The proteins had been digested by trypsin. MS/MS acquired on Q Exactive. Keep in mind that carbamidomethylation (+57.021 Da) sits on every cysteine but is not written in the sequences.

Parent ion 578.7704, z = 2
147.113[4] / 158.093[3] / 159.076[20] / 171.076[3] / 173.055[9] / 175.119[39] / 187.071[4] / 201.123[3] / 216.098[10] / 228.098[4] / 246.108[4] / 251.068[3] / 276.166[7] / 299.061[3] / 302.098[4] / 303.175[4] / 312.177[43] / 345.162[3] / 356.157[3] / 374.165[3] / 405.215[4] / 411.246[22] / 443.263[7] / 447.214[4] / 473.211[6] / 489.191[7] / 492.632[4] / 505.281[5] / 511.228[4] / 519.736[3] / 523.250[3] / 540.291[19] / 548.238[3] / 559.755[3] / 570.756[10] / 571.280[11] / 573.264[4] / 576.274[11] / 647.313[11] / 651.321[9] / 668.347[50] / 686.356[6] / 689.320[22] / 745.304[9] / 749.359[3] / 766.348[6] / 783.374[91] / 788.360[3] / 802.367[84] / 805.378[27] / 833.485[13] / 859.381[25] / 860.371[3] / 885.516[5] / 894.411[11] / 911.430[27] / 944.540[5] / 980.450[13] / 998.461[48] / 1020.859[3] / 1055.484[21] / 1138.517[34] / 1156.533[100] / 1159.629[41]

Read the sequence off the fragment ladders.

The 2+ precursor ion, m/z 578.7704, has neutral mass 1155.526 Da.

y series, read from the C-terminus, starting from water plus a proton (19.018):
y1 175.119: +156.101 = R
y2 312.177: +137.058 = H
y3 411.246: +99.069 = V
y4 540.291: +129.045 = E
y5 668.347: +128.056 = Q
y6 783.374: +115.027 = D
y7 911.430: +128.056 = Q
y8 998.461: +87.031 = S
y9 1055.484: +57.023 = G
The whole peptide (MH+) lies 101.05 above the last y ion, matching T

b series, read from the N-terminus, beginning at a proton (1.007):
b2 159.076: +158.069 = possibly A + S, or G + T
b3 246.108: +87.032 = S
b4 374.165: +128.057 = Q
b5 489.191: +115.026 = D

Matched peptide: TGSQDQEVHR. Calculated mass: 1155.527 Da.

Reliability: very high
Annotated peaks:
175.119	y_1
312.177	y_2
411.246	y_3
540.291	y_4
668.347	y_5
783.374	y_6
911.430	y_7
998.461	y_8
1055.484	y_9
159.076	b_2
246.108	b_3
374.165	b_4
489.191	b_5
158.093	y_1-NH3
651.321	y_5-NH3
766.348	y_6-NH3
894.411	y_7-NH3
447.214	y_7-H2O++
980.450	y_8-H2O
519.736	y_9-NH3++
228.098	b_3-H2O
356.157	b_4-H2O
1156.533	prec
216.098	int(SQ)